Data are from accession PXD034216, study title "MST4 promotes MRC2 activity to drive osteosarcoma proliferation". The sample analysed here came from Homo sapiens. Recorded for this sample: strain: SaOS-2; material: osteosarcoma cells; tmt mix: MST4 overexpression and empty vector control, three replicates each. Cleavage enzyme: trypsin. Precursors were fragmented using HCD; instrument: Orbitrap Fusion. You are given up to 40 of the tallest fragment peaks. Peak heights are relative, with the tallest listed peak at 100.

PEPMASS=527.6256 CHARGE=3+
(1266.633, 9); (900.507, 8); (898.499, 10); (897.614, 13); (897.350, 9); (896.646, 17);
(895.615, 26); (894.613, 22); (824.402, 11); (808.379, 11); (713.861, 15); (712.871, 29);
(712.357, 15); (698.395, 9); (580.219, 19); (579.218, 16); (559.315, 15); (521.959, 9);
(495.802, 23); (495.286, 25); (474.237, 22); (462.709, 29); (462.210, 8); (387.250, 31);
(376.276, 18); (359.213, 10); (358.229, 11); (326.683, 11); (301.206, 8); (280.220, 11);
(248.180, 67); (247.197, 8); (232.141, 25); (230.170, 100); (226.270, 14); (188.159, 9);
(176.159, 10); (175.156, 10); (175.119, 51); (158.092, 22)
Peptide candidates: {"(+229.16)-K(+229.16)ADETNTTSR": "90%"}
Elemental formula: C59[13C]8H115N17[15N]2O24
Monoisotopic mass: 1579.8571 Da
Precursor mass error: -1.4 ppm
Matched intensity: 30%
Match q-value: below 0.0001
Protein's organism: Homo sapiens
Precursor neutral mass: 1579.855 Da
Fragment ions:
  230.17 tag ion
  175.12 y1
  387.25 b3²⁺
  158.09 y1-NH3
  559.32 b6²⁺
  808.38 y7
  462.21 y8²⁺